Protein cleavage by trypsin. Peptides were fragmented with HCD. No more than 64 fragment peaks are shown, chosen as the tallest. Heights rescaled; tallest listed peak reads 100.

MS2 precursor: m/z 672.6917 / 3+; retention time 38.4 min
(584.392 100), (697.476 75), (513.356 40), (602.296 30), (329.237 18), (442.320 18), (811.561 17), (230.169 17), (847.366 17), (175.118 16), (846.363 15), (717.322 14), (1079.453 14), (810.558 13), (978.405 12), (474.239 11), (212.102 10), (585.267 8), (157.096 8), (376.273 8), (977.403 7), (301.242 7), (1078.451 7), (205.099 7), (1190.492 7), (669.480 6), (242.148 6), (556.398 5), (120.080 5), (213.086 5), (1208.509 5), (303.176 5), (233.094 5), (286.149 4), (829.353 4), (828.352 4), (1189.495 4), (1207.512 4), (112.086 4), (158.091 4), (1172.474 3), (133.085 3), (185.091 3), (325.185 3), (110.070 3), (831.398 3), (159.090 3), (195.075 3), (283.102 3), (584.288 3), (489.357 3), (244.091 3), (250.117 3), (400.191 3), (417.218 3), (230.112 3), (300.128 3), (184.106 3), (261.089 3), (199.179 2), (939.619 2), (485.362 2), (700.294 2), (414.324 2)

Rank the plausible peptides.
  [TMT6plex]-VIAALLQTMEDQGNQR: 99%

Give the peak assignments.
m/z 112.086: immonium R-NH3
m/z 158.091: y1-NH3
m/z 175.118: y1
m/z 205.099: int TM-CO
m/z 212.102: int QT-H2O
m/z 230.112: int QT
m/z 230.169: intact tag
m/z 233.094: int TM
m/z 242.148: int LQ
m/z 244.091: int DQ
m/z 261.089: int ME
m/z 286.149: y2-NH3
m/z 300.128: int QGN
m/z 301.242: a1
m/z 303.176: y2
m/z 329.237: b1
m/z 400.191: y3-NH3
m/z 414.324: a2
m/z 417.218: y3
m/z 442.320: b2
m/z 474.239: y4
m/z 485.362: a3
m/z 513.356: b3
m/z 556.398: a4
m/z 584.392: b4
m/z 585.267: y5-NH3
m/z 602.296: y5
m/z 669.480: a5
m/z 697.476: b5
m/z 700.294: y6-NH3
m/z 717.322: y6
m/z 810.558: b6
m/z 828.352: y7-H2O
m/z 829.353: y7-H2O iso1
m/z 846.363: y7
m/z 977.403: y8
m/z 1078.451: y9